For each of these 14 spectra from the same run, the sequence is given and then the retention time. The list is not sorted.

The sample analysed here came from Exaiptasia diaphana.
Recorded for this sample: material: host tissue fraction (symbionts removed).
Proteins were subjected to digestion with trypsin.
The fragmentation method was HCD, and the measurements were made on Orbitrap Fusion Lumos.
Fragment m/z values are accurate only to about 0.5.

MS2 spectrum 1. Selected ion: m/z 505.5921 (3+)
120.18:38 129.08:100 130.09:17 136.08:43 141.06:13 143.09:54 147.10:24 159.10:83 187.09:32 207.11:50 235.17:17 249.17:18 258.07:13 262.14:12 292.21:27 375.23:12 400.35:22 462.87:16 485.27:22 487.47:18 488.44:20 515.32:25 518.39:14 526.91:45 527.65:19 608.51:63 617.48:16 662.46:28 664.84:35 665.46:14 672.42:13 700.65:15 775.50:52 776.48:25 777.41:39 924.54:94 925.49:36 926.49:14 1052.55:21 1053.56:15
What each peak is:
* 147.10 = y1
* 400.35 = y3
* 515.32 = y4
* 662.46 = y5
* 777.41 = y6
* 924.54 = y7
* 462.87 = y7²⁺
* 1052.55 = y8
* 526.91 = y8²⁺
* 608.51 = y9²⁺
* 664.84 = y10²⁺
* 700.65 = y11²⁺
* 187.09 = b2
* 129.08 = y1-H2O
* 159.10 = a2
* 120.18 = immonium F
* 136.08 = immonium Y
* 925.49 = y7 iso1
* 1053.56 = y8 iso1
Top candidate: DALYKFDFDRPK (confidence 99%)
tR = 39.8 min

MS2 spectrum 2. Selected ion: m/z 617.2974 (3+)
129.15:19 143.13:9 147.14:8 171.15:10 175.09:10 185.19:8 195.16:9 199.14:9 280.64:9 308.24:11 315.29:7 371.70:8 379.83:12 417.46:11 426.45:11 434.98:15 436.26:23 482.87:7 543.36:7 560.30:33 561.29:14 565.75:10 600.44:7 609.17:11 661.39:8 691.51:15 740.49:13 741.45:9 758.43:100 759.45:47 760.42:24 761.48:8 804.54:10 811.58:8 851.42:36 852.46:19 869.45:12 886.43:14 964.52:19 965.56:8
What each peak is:
* 175.09 = y1
* 560.30 = y4
* 280.64 = y4²⁺
* 661.39 = y5
* 758.43 = y6
* 379.83 = y6²⁺
* 886.43 = y7
* 195.16 = b2
* 308.24 = b3
* 436.26 = b4
* 851.42 = b8
* 426.45 = b8²⁺
* 964.52 = b9
* 482.87 = b9²⁺
* 543.36 = y4-NH3
* 869.45 = y7-NH3
* 417.46 = b8-H2O²⁺
* 561.29 = y4 iso1
* 759.45 = y6 iso1
* 852.46 = b8 iso1
* 965.56 = b9 iso1
Top candidate: GHLQPC[Carbamidomethyl]TGIQPTPQC[Carbamidomethyl]R (confidence 99%)
tR = 22.3 min

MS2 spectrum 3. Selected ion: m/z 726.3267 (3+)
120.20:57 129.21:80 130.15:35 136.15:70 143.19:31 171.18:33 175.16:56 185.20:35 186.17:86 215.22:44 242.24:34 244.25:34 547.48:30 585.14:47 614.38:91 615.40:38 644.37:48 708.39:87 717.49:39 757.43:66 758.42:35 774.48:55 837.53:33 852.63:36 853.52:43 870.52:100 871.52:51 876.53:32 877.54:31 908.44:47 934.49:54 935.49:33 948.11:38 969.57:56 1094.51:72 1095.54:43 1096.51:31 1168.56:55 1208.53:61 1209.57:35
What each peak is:
* 175.16 = y1
* 614.38 = y5
* 774.48 = y6
* 934.49 = y7
* 1094.51 = y8
* 1208.53 = y9
* 244.25 = b2
* 644.37 = b5
* 757.43 = b6
* 870.52 = b7
* 969.57 = b8
* 853.52 = b7-NH3
* 615.40 = y5 iso1
* 758.42 = b6 iso1
* 871.52 = b7 iso1
* 935.49 = y7 iso1
* 1095.54 = y8 iso1
* 1209.57 = y9 iso1
Top candidate: DQREDILVNC[Carbamidomethyl]C[Carbamidomethyl]C[Carbamidomethyl]PGWVR (confidence 99%)
tR = 49.7 min

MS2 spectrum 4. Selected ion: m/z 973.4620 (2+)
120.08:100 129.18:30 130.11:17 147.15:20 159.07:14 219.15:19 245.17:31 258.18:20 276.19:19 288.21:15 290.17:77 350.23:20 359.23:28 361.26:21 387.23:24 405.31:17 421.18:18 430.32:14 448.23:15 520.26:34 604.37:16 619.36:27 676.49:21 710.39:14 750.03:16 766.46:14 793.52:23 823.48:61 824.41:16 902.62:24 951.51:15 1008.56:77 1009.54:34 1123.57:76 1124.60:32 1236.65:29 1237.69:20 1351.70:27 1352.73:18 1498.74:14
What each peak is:
* 147.15 = y1
* 276.19 = y2
* 405.31 = y3
* 520.26 = y4
* 619.36 = y5
* 766.46 = y6
* 951.51 = y8
* 1008.56 = y9
* 1123.57 = y10
* 1236.65 = y11
* 1351.70 = y12
* 676.49 = y12²⁺
* 1498.74 = y13
* 750.03 = y13²⁺
* 793.52 = y14²⁺
* 902.62 = y16²⁺
* 290.17 = b3
* 361.26 = b4
* 448.23 = b5
* 710.39 = b7
* 129.18 = y1-H2O
* 258.18 = y2-H2O
* 387.23 = y3-H2O
* 430.32 = b5-H2O
* 823.48 = b8 or y7
* 120.08 = immonium F
* 1009.54 = y9 iso1
* 1124.60 = y10 iso1
* 1237.69 = y11 iso1
* 1352.73 = y12 iso1
Top candidate: AAFASFDIDGKGFVDEEK (confidence 99%)
tR = 55.5 min

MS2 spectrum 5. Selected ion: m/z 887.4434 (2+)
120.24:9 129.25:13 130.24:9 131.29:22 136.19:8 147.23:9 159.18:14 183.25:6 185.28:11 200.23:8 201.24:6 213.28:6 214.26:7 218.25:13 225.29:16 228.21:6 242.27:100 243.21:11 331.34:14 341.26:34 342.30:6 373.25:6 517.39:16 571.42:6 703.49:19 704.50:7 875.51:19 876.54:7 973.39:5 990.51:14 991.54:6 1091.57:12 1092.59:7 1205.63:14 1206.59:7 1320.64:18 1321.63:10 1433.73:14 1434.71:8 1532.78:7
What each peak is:
* 147.23 = y1
* 218.25 = y2
* 331.34 = y3
* 517.39 = y4
* 703.49 = y5
* 875.51 = y7
* 990.51 = y8
* 1091.57 = y9
* 1205.63 = y10
* 1320.64 = y11
* 1433.73 = y12
* 1532.78 = y13
* 242.27 = b2
* 341.26 = b3
* 129.25 = y1-H2O
* 200.23 = y2-H2O
* 973.39 = y8-NH3
* 225.29 = b2-NH3
* 214.26 = a2
* 159.18 = immonium W
* 704.50 = y5 iso1
* 876.54 = y7 iso1
* 991.54 = y8 iso1
* 1092.59 = y9 iso1
* 1206.59 = y10 iso1
* 1321.63 = y11 iso1
* 1434.71 = y12 iso1
Top candidate: LQVLDNTDGDWWLAK (confidence 99%)
tR = 64.9 min

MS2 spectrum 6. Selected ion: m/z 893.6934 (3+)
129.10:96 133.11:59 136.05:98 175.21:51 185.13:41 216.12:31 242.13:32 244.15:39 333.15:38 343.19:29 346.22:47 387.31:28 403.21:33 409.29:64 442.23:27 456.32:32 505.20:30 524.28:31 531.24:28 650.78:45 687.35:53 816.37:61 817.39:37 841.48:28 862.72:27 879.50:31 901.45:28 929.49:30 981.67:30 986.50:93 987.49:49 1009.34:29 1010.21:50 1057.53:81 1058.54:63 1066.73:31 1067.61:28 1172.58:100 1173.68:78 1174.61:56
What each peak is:
* 175.21 = y1
* 409.29 = y3
* 524.28 = y4
* 687.35 = y5
* 816.37 = y6
* 929.49 = y7
* 986.50 = y8
* 1057.53 = y9
* 1172.58 = y10
* 650.78 = y11²⁺
* 1009.34 = y17²⁺
* 1066.73 = y18²⁺
* 333.15 = b3
* 531.24 = b5-NH3
* 136.05 = immonium Y
* 817.39 = y6 iso1
* 987.49 = y8 iso1
* 1058.54 = y9 iso1
* 1173.68 = y10 iso1
Top candidate: DGC[Carbamidomethyl]TNNGC[Carbamidomethyl]SYSYKDAGLEYDFSR (confidence 99%)
tR = 48.5 min

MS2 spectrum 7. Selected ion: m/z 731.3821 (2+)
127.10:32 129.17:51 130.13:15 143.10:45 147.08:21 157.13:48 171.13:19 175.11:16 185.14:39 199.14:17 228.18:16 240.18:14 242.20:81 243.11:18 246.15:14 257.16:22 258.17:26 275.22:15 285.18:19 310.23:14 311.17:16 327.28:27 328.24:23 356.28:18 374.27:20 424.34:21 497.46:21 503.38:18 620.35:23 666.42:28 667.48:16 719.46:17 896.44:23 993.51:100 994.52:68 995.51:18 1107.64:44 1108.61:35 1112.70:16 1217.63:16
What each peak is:
* 147.08 = y1
* 275.22 = y2
* 374.27 = y3
* 503.38 = y4
* 666.42 = y5
* 896.44 = y7
* 993.51 = y8
* 497.46 = y8²⁺
* 1107.64 = y9
* 185.14 = b2
* 242.20 = b3
* 129.17 = y1-H2O
* 257.16 = y2-H2O
* 258.17 = y2-NH3
* 356.28 = y3-H2O
* 157.13 = a2
* 327.28 = a4
* 994.52 = y8 iso1
* 1108.61 = y9 iso1
Top candidate: ALGINPTEYEVQK (confidence 99%)
tR = 43.4 min

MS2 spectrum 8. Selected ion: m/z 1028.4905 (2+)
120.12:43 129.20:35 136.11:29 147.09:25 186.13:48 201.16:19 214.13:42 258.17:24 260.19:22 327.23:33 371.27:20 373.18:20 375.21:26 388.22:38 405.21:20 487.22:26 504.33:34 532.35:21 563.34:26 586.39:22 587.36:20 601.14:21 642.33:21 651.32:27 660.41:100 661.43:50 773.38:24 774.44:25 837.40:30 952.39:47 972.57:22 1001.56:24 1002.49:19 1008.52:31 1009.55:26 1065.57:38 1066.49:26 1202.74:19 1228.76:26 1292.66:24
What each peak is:
* 147.09 = y1
* 260.19 = y2
* 504.33 = y4
* 837.40 = y6
* 952.39 = y7
* 1065.57 = y8
* 1292.66 = y10
* 375.21 = b3
* 129.20 = y1-H2O
* 371.27 = y3-H2O
* 487.22 = b4-NH3 or y4-NH3
* 651.32 = y5 or b5
* 120.12 = immonium F
* 1066.49 = y8 iso1
Top candidate: VFQEM[Oxidation]INIIDWM[Oxidation]DEIK (confidence 99%)
tR = 68.5 min

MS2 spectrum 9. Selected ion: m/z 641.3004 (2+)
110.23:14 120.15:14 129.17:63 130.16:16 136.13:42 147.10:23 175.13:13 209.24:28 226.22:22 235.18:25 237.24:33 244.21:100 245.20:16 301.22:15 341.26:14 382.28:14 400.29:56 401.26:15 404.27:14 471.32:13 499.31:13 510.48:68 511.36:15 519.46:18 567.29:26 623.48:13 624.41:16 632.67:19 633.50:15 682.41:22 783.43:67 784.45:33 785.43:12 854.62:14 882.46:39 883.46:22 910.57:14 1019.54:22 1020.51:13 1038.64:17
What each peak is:
* 147.10 = y1
* 244.21 = y2
* 404.27 = y3
* 567.29 = y4
* 682.41 = y5
* 783.43 = y6
* 882.46 = y7
* 1019.54 = y8
* 510.48 = y8²⁺
* 400.29 = b3
* 499.31 = b4
* 1038.64 = b8
* 129.17 = y1-H2O
* 226.22 = y2-H2O
* 382.28 = b3-H2O
* 235.18 = a2
* 471.32 = a4
* 632.67 = prec-H2O²⁺
* 110.23 = immonium H
* 401.26 = b3 iso1
* 784.45 = y6 iso1
* 883.46 = y7 iso1
Top candidate: YVHVTDYC[Carbamidomethyl]PK (confidence 99%)
tR = 22.7 min

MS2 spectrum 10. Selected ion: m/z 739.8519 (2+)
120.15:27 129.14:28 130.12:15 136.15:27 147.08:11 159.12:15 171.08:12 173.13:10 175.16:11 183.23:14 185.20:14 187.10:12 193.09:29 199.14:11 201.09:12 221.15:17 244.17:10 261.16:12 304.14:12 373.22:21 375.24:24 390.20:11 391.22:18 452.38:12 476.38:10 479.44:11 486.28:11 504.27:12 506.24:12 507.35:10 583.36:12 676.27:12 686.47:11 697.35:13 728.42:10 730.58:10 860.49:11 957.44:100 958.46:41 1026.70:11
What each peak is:
* 147.08 = y1
* 452.38 = y4
* 583.36 = y5
* 697.35 = y6
* 860.49 = y7
* 957.44 = y8
* 479.44 = y8²⁺
* 221.15 = b2
* 129.14 = y1-H2O
* 304.14 = b3-H2O
* 391.22 = b4-H2O
* 504.27 = b5-H2O
* 193.09 = a2
* 120.15 = immonium F
* 136.15 = immonium Y
* 958.46 = y8 iso1
Top candidate: GYTSLPYNMFTGK (confidence 99%)
tR = 57.5 min

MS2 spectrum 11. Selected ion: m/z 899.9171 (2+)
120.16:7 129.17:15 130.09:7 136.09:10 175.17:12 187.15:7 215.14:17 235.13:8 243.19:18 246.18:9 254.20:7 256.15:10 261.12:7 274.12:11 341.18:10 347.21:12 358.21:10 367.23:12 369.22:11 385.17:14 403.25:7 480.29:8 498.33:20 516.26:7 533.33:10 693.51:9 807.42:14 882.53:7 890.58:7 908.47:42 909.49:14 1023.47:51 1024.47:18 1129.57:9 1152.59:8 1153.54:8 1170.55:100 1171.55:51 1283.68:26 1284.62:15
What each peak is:
* 175.17 = y1
* 246.18 = y2
* 347.21 = y3
* 533.33 = y5
* 693.51 = y6
* 807.42 = y7
* 908.47 = y8
* 1023.47 = y9
* 1170.55 = y10
* 1283.68 = y11
* 243.19 = b2
* 358.21 = b3
* 516.26 = b5
* 890.58 = y8-H2O
* 1152.59 = y10-H2O
* 341.18 = b3-NH3
* 498.33 = b5-H2O
* 215.14 = a2
* 120.16 = immonium F
* 909.49 = y8 iso1
* 1024.47 = y9 iso1
* 1171.55 = y10 iso1
* 1284.62 = y11 iso1
Top candidate: LEDGTIFDTNC[Carbamidomethyl]SVTAR (confidence 99%)
tR = 46.5 min

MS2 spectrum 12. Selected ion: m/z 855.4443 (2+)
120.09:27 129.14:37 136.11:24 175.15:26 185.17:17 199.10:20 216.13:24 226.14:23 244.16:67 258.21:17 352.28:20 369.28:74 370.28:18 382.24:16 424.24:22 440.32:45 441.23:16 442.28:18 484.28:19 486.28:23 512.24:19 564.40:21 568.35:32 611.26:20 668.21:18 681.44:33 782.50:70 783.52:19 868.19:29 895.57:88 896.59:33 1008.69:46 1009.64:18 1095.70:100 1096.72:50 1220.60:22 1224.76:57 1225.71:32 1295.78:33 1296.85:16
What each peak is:
* 175.15 = y1
* 369.28 = y3
* 440.32 = y4
* 568.35 = y5
* 681.44 = y6
* 782.50 = y7
* 895.57 = y8
* 1008.69 = y9
* 1095.70 = y10
* 1224.76 = y11
* 1295.78 = y12
* 244.16 = b2
* 486.28 = b5
* 352.28 = y3-NH3
* 226.14 = b2-H2O
* 216.13 = a2
* 370.28 = y3 iso1
* 441.23 = y4 iso1
* 783.52 = y7 iso1
* 896.59 = y8 iso1
* 1009.64 = y9 iso1
* 1096.72 = y10 iso1
* 1225.71 = y11 iso1
* 1296.85 = y12 iso1
Top candidate: NEGNAESILTLQAPPR (confidence 99%)
tR = 48.8 min

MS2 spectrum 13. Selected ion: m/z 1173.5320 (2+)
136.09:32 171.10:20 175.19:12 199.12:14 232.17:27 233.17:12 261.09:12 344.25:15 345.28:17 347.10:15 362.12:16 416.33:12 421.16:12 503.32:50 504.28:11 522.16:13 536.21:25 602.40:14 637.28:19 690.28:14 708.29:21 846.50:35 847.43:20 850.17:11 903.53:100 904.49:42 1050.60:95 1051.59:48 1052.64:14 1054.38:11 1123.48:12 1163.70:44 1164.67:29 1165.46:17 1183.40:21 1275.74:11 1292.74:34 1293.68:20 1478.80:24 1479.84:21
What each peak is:
* 175.19 = y1
* 232.17 = y2
* 345.28 = y3
* 416.33 = y4
* 503.32 = y5
* 602.40 = y6
* 846.50 = y8
* 903.53 = y9
* 1050.60 = y10
* 1163.70 = y11
* 1292.74 = y12
* 1478.80 = y14
* 199.12 = b2
* 362.12 = b3
* 522.16 = b4
* 637.28 = b5
* 708.29 = b6
* 1054.38 = b9
* 1183.40 = b10
* 1275.74 = y12-NH3
* 344.25 = b3-H2O
* 690.28 = b6-H2O
* 850.17 = b7-H2O
* 171.10 = a2
* 136.09 = immonium Y
* 847.43 = y8 iso1
* 904.49 = y9 iso1
* 1051.59 = y10 iso1
* 1293.68 = y12 iso1
* 1479.84 = y14 iso1
Top candidate: TPYC[Carbamidomethyl]DAC[Carbamidomethyl]GEEIFGPFVSAIGR (confidence 99%)
tR = 72.6 min

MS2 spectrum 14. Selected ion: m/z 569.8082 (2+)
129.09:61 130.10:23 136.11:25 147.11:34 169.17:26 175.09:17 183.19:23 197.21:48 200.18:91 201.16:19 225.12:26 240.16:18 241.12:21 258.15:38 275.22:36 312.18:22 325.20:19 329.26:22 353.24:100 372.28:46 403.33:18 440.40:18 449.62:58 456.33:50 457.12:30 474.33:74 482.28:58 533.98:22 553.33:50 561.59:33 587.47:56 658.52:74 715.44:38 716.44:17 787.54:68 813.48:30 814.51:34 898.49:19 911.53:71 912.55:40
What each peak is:
* 147.11 = y1
* 275.22 = y2
* 372.28 = y3
* 715.44 = y6
* 814.51 = y7
* 911.53 = y8
* 456.33 = y8²⁺
* 325.20 = b3
* 200.18 = a2
* 716.44 = y6 iso1
* 912.55 = y8 iso1
Top candidate: NIPVDVEPQK (confidence 99%)
tR = 28.1 min